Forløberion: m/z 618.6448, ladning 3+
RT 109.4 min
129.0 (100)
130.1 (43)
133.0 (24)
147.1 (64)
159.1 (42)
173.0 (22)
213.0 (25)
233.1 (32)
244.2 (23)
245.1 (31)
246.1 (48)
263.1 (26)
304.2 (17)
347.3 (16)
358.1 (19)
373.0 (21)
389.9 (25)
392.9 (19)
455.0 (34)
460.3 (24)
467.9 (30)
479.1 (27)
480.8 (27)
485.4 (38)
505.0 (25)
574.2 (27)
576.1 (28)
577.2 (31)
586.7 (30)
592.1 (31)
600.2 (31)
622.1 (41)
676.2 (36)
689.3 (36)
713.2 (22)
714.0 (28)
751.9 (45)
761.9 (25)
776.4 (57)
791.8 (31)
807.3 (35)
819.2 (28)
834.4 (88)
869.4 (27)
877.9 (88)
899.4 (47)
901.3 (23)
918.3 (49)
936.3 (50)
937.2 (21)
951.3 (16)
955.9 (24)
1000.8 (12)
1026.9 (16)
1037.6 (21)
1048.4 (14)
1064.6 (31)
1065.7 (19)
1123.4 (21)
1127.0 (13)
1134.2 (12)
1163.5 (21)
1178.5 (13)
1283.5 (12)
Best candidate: VSFDELVKEMVESDVK (99%)
Precursor mass error: -0.1 ppm
Share of listed intensity explained: 38%
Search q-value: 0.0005
Precursor neutral mass: 1852.913 Da
Order not fixed by the main ion series: F3-L6, E12-D14
Peak labels: y1-H2O+ at 129.0, y1+ at 147.1, a2+ at 159.1, y2+ at 246.1, y5+ at 577.2, y6+ at 676.2, y7+ at 807.3, y14++ at 834.4, y15-NH3++ or y15-H2O++ at 869.4, y15++ at 877.9, b8+ at 918.3, y8+ at 936.3, y8+ isotope at 937.2, y9+ at 1064.6, y9+ isotope at 1065.7, y10+ at 1163.5, b10+ at 1178.5

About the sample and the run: The analysed material came from Xenopus laevis. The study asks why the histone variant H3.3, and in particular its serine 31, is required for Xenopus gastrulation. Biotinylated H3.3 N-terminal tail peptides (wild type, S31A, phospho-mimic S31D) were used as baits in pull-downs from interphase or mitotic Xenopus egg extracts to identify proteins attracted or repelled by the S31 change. Conditions of this sample: material: egg extract; extract: biotinylated H3.3 N-terminal tail peptide pull-down, streptavidin beads. Digestion enzyme: trypsin. Fragmentation: HCD; instrument: Orbitrap Fusion. The fragment scans are low resolution (about ±0.5 m/z).